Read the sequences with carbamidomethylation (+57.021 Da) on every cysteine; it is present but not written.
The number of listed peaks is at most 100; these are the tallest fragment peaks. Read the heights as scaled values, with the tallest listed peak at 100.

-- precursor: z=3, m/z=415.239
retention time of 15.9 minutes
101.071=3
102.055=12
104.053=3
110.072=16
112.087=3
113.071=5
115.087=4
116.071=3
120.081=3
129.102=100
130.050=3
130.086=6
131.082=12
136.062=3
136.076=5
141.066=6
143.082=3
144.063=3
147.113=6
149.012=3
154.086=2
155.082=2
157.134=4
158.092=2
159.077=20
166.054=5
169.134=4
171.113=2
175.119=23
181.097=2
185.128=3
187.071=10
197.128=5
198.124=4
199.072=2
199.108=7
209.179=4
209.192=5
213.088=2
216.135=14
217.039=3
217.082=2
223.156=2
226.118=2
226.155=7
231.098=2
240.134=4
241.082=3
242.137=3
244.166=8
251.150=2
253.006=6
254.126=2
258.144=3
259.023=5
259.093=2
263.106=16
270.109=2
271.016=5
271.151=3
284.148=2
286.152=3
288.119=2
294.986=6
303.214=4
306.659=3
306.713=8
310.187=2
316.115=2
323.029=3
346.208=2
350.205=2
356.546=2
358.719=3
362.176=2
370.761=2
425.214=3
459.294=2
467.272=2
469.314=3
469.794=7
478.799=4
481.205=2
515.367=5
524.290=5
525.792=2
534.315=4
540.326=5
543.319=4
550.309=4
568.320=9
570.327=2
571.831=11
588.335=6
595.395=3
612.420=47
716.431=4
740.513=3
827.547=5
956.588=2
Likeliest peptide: TGEESKPVLKR (near certain, 99%)
Modified residues: none; Formula: C53H94N16O18; Share of listed intensity explained: 32%
Peak labels: y1 at 175.119; y2 at 303.214; y4 at 515.367; y5 at 612.420; y5 2+ at 306.713; y6 at 740.513; y6 2+ at 370.761; y7 at 827.547; y8 at 956.588; y8 2+ at 478.799; y9 2+ at 543.319; y10 2+ at 571.831; b2 at 159.077; b3 at 288.119; y1-NH3 at 158.092; y5-NH3 at 595.395; y8-H2O 2+ at 469.794; y9-H2O 2+ at 534.315; b2-H2O at 141.066; b3-H2O at 270.109; a2 at 131.082; internal-GEE at 316.115; Imm-E at 102.055; Imm-R-NH3 at 112.087

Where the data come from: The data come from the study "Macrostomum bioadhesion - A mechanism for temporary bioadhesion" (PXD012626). This one is from Macrostomum lignano. Digestion: trypsin. Spectra from Q Exactive, fragmentation method HCD.